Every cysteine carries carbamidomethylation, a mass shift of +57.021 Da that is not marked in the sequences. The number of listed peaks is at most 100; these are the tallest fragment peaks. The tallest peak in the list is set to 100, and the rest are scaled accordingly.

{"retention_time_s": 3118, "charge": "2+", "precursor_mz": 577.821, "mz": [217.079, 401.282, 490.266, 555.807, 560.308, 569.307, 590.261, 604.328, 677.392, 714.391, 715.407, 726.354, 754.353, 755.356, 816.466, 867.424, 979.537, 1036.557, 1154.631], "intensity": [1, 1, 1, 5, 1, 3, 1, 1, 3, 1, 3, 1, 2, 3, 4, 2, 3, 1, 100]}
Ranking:
* TGYRFEILR (prob. 90%)
Monoisotopic mass: 1153.6244 Da; Matched intensity: 88%; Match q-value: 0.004; Protein's organism: Flavobacterium johnsoniae; Observed mass: 1153.627 Da; Residues the ladder does not order: T1-R4, F5-E6, L8-R9
Annotated peaks:
401.282 → y3
490.266 → y7-NH3++
569.307 → p-NH3++
677.392 → y5
726.354 → a6
754.353 → b6
816.466 → y6-NH3
867.424 → b7
979.537 → y7-NH3
1036.557 → y8-NH3
1154.631 → p

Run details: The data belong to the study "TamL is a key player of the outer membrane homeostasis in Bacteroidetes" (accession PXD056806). Sample source (organism): Flavobacterium johnsoniae. Recorded for this sample: medium: CYE medium. Proteins were cut into peptides with trypsin. The data come from timsTOF Pro.